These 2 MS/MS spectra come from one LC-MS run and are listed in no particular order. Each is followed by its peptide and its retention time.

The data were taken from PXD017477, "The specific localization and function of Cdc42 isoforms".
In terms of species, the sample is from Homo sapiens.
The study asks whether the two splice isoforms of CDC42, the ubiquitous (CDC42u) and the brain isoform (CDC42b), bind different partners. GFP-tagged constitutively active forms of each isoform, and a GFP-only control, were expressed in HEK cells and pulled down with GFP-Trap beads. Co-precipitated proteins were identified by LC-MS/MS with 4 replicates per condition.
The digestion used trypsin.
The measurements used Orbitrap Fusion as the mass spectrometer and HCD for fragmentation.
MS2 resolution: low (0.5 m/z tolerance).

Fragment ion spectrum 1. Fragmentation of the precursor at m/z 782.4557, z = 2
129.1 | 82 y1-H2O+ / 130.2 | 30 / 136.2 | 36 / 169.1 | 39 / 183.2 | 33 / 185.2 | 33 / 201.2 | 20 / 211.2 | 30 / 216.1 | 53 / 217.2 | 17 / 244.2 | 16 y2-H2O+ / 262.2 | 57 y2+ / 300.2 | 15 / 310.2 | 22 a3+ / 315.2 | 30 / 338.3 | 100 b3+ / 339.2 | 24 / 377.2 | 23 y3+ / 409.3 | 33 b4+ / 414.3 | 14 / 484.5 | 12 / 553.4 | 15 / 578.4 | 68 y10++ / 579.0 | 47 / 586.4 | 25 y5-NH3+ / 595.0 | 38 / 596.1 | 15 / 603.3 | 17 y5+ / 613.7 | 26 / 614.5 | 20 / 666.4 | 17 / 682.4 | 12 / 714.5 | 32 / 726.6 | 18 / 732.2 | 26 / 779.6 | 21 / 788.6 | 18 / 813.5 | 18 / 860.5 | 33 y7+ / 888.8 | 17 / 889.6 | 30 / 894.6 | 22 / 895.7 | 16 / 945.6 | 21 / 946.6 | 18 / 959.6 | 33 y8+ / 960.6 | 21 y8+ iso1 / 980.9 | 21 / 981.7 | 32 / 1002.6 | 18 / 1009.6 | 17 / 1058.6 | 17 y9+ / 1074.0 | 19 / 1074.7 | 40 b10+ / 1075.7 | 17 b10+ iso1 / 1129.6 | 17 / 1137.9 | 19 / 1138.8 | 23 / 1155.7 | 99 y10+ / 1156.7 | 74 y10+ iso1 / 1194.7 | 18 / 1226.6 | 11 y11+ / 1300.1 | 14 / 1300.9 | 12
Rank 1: [Gln->pyro-Glu]-QLLAPVVKEIIDDK (high, 99%)
RT (min): 104.8

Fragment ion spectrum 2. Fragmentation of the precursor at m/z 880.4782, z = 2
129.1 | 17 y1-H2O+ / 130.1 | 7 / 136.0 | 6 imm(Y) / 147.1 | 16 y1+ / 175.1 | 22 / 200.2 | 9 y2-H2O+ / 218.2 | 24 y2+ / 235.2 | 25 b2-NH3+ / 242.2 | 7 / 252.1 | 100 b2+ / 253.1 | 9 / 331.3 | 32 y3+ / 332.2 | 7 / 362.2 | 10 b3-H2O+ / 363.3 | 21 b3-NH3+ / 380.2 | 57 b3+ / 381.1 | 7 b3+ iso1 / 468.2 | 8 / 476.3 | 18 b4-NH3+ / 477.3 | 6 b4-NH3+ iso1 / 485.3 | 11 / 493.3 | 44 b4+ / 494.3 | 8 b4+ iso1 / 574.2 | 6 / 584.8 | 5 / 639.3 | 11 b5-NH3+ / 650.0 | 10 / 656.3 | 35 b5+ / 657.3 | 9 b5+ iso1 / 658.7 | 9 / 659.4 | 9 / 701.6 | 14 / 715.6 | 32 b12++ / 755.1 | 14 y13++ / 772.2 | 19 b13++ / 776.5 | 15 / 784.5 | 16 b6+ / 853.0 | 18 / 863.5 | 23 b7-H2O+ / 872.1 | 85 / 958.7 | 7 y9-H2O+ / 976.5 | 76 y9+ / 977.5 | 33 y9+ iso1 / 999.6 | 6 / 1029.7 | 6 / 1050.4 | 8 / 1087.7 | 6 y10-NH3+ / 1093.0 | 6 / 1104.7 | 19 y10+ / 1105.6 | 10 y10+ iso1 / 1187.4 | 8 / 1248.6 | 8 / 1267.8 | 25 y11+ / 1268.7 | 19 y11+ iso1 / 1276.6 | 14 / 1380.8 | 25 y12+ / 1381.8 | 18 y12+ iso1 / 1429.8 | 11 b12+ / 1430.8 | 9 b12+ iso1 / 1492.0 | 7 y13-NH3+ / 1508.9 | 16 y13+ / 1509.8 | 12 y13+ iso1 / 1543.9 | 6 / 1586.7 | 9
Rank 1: NHQLYKPYTNGIIAK (high, 99%)
RT (min): 27.0